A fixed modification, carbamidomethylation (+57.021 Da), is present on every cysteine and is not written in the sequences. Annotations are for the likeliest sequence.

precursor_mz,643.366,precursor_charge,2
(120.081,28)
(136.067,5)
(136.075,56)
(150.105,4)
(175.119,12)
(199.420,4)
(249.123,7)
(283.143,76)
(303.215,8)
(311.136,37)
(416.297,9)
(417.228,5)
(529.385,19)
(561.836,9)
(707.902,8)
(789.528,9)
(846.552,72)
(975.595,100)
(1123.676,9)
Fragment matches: y1 175.119; y2 303.215; y3 416.297; y4 529.385; y6 789.528; y7 846.552; y8 975.595; y9++ 561.836; b2 311.136; a2 283.143; F immonium 120.081; Y immonium 136.075
Best candidate: YFEGFLLIKR (prob. 0.99)
Explained intensity: 91% | Cleavages seen: 8 of 9 | From protein: Signal-transducing adaptor protein 1 (STAP1, Q9ULZ2) | Protein positions: 27-36 | Organism: Homo sapiens | Precursor neutral mass: 1284.717 Da | Residues whose order the peaks leave open: F5-L6

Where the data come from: Sample source (organism): Homo sapiens. The method of fragmentation was HCD.